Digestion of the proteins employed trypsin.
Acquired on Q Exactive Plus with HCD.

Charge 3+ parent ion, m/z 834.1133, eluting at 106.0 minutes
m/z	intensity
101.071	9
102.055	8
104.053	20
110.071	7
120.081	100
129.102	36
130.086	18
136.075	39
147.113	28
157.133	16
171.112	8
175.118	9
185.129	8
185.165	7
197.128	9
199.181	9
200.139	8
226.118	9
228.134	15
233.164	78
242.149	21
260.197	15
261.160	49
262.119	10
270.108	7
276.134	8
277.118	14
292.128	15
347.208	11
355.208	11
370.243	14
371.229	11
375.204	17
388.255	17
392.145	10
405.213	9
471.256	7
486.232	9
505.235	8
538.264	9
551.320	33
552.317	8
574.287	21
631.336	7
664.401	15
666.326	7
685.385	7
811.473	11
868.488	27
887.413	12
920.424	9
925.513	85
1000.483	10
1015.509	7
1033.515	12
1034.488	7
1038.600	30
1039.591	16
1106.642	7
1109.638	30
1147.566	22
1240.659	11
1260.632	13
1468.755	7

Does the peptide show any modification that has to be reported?
No modification to report.

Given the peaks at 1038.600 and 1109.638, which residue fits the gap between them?
The match is alanine (A): gap 71.038, residue mass 71.037.

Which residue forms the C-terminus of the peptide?
That is lysine (K).

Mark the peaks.
147.113 → y1 +K
260.197 → y2 +L
388.255 → y3 +Q
551.320 → y4 +Y
664.401 → y5 +L
811.473 → y6 +F
868.488 → y7 +G
925.513 → y8 +G
1038.600 → y9 +L
1109.638 → y10 +A
1240.659 → y11 +M
261.160 → b2 +LF
505.235 → b4 +ED
920.424 → b8
1033.515 → b9 +L
1147.566 → b10 +N
574.287 → b10 2+
1260.632 → b11 +L
129.102 → y1-H2O
130.086 → y1-NH3
370.243 → y3-H2O
371.229 → y3-NH3
1015.509 → b9-H2O
233.164 → a2
157.133 → AL-CO internal
171.112 → LG internal
185.129 → AL internal
200.139 → LN-CO internal
228.134 → LN internal
242.149 → QL internal
262.119 → GGF internal
277.118 → FE internal
292.128 → YQ internal
375.204 → LGGF internal
392.145 → FED internal
405.213 → LYQ internal
471.256 → DKLN internal
101.071 → immonium Q
102.055 → immonium E
104.053 → immonium M
120.081 → immonium F
136.075 → immonium Y

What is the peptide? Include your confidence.
1. LFEDATDKLNLMALGGFLYQLK (high, 99%)

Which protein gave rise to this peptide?
Brefeldin A-inhibited guanine nucleotide-exchange protein 3 (ARFGEF3, Q5TH69), residues 1124 to 1145.